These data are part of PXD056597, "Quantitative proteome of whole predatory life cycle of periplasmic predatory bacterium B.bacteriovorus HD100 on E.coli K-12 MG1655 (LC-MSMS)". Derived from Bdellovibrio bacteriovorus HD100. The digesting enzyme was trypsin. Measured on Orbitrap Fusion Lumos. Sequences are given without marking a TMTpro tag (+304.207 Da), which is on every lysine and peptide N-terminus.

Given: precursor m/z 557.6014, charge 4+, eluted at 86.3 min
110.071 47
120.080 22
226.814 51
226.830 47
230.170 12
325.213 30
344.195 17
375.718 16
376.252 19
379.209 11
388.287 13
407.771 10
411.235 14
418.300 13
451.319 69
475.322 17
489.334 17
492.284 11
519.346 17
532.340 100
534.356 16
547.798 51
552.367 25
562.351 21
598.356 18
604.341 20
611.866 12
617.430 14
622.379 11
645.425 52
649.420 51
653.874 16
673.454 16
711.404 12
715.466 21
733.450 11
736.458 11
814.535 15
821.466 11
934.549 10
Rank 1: AVGIPVFVLHGAIPTK
How sure: 99%
Mods: only the fixed ones; Calculated monoisotopic mass: 2226.3749 Da; Bonds covered: 8 of 15; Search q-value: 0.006; Source protein: Putative helicase/SNF2 family domain protein (Bd1666, Q6MMG5); Position in protein: 1192-1207; Species: Bdellovibrio bacteriovorus; Stretches of unproven order: P5-A12
Fragment assignments: immonium H 110.071; immonium F 120.080; y3++ 325.213; internal PVF 344.195; b1 376.252; internal LHGA 379.209; y1 451.319; b2 475.322; b3 532.340; y2-H2O 534.356; y2 552.367; a4 617.430; b4 645.425; y3 649.420; b12++ 733.450